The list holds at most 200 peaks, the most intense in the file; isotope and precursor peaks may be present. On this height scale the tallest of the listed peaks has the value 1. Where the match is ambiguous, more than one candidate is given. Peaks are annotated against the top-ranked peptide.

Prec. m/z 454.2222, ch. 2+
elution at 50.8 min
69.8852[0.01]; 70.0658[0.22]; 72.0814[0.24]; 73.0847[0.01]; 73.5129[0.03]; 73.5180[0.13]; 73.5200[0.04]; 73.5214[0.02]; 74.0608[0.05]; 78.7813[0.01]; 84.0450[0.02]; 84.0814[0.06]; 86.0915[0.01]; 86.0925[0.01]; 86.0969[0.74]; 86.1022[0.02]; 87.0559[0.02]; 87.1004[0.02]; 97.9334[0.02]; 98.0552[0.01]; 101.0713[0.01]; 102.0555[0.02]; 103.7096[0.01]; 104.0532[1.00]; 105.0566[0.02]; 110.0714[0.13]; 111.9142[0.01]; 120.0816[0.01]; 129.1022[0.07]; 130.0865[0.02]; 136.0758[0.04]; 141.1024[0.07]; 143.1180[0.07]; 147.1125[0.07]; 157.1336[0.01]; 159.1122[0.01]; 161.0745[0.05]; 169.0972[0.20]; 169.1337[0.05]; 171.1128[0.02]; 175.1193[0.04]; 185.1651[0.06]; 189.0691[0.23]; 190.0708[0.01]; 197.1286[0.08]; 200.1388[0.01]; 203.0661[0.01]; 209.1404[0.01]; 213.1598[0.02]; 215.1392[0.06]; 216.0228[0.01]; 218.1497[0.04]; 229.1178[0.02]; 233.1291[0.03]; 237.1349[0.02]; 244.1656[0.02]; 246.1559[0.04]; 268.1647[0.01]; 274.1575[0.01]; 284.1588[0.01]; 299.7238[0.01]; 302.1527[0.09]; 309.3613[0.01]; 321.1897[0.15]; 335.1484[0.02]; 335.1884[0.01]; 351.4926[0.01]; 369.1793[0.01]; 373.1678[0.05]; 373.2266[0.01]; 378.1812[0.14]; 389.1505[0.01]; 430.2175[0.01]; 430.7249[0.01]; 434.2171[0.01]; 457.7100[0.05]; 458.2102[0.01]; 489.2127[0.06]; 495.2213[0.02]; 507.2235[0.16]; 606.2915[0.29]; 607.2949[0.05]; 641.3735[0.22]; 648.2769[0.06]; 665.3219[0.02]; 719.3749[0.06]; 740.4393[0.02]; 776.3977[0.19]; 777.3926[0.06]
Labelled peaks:
72.0814  imm(V)
73.0847  imm(V) iso1
84.0450  imm(E-H2O)
84.0814  imm(K-NH3)
86.0969  imm(L/I)
87.1004  imm(L/I) iso1
102.0555  imm(E)
104.0532  imm(M)
105.0566  imm(M) iso1
129.1022  y1-H2O
130.0865  y1-NH3
143.1180  int. GI-CO
147.1125  y1
161.0745  a2
171.1128  int. GI
185.1651  int. IV-CO
189.0691  b2
190.0708  b2 iso1
200.1388  y2-H2O
213.1598  int. IV
218.1497  y2
229.1178  int. VE
274.1575  a3
302.1527  b3
378.1812  y3
389.1505  int. VEC(+57.02)
489.2127  y4-H2O
507.2235  y4
606.2915  y5
607.2949  y5 iso1
719.3749  y6
776.3977  y7
Ranking:
#1 MGIVEC(+57.02)AK (very high)
Mods: carbamidomethylation on C6 | Elemental formula: C37H66N10O12S2 | Theoretical neutral mass: 906.4303 Da | Mass error: -0.5 ppm | Share of listed intensity explained: 63% | Bond coverage: 7 of 7 | Protein match: Peptidase M24 domain-containing protein (NEMVEDRAFT_v1g171629, A7SKM1) | Residues: 294-301 | Taxon: Nematostella vectensis | Neutral mass: 906.430 Da | Order not fixed by the main ion series: none

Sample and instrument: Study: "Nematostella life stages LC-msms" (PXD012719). Organism(s): Nematostella vectensis. Digested with trypsin. The peptide ions were fragmented by HCD; the mass spectrometer was Q Exactive.